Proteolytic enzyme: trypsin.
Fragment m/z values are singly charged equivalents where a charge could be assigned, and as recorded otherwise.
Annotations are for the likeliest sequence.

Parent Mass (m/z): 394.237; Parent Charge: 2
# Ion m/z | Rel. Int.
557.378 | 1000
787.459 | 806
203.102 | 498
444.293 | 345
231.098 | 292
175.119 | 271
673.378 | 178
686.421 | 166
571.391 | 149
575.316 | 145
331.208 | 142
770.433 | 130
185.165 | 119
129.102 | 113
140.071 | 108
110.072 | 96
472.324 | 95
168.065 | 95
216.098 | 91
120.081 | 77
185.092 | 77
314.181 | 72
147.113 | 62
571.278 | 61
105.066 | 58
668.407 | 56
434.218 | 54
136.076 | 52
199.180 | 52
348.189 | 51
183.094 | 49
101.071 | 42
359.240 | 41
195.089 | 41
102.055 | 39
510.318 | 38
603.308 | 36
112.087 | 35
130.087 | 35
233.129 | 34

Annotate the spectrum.
175.119 y_1; 444.293 y_4; 557.378 y_5; 686.421 y_6; 231.098 b_2; 668.407 y_6-18; 203.102 a_2; 102.055 imm E; 112.087 imm R-17

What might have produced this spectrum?
- TELGVIR: strong

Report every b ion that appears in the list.
b2.

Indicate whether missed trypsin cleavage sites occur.
The peptide contains none.